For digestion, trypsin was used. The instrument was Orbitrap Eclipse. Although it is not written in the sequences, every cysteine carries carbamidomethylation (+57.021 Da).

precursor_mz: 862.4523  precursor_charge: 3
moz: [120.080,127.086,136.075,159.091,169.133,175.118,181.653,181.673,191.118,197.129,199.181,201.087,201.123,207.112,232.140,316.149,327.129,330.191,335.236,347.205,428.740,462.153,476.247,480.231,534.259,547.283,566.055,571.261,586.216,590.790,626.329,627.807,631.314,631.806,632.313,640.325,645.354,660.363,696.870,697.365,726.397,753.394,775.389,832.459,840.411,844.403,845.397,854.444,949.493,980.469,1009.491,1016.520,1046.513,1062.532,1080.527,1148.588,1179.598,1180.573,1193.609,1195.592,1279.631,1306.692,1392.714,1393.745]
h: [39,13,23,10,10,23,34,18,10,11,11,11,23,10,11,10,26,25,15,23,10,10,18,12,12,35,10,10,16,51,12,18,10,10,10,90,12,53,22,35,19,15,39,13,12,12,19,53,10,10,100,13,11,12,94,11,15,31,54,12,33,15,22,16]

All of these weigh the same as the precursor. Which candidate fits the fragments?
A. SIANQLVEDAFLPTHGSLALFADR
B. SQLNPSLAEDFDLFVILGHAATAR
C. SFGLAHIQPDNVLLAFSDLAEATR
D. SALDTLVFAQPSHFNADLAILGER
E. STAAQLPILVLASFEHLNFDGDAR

C, sequence SFGLAHIQPDNVLLAFSDLAEATR.

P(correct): 0.99
Fragment ions: 175.118 is y1; 347.205 is y3; 547.283 is y5; 660.363 is y6; 775.389 is y7; 1009.491 is y9; 1080.527 is y10; 1193.609 is y11; 1306.692 is y12; 476.247 is b5; 726.397 is b7; 854.444 is b8; 1180.573 is b11; 590.790 is b11^2; 1279.631 is b12; 640.325 is b12^2; 1392.714 is b13; 696.870 is b13^2; 844.403 is y8-H2O; 845.397 is y8-NH3; 1062.532 is y10-H2O; 631.314 is b12-H2O^2; 631.806 is b12-NH3^2; 207.112 is a2; 201.087 is int. AE; 316.149 is int. SDL; 327.129 is int. PDN; 120.080 is Imm-F; 632.313 is b12-NH3^2 M+1; 697.365 is b13^2 M+1